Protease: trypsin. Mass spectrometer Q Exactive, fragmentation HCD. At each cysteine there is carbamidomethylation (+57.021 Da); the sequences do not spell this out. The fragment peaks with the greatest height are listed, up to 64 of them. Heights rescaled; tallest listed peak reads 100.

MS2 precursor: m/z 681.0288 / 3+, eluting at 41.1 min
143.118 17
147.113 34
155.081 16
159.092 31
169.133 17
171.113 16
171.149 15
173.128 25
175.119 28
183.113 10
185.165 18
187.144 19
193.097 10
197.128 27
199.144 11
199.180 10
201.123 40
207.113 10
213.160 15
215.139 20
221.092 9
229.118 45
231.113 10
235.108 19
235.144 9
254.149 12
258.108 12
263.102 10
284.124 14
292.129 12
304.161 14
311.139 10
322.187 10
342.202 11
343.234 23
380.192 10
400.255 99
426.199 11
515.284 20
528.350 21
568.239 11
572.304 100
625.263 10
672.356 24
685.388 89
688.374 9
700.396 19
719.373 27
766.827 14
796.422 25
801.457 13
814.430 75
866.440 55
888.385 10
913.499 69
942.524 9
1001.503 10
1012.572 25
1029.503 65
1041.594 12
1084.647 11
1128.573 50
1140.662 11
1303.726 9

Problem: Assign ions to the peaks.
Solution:
ion	m/z
y1 +K	147.11
y3 +PV	343.23
y4 +G	400.26
y5 +D	515.28
y6 +G	572.30
y7 +I	685.39
y8 +E	814.43
y9 +V	913.50
y10 +V	1012.57
b7	719.37
b8 +F	866.44
b9 +Y	1029.50
b10 +V	1128.57
y8-H2O	796.42
a9	1001.50
IG-CO internal	143.12
GP internal	155.08
PV-CO internal	169.13
IG internal	171.11
VV-CO internal	171.15
GY-CO internal	193.10
PV internal	197.13
VV internal	199.14
VE-CO internal	201.12
YA-CO internal	207.11
GY internal	221.09
VE internal	229.12
YA internal	235.11
GPV internal	254.15
AAD internal	258.11
DF internal	263.10
GYA internal	292.13
FY internal	311.14
VEI internal	342.20

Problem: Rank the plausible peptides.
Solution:
  KIGYAADFYVVEIGDGPVK	99%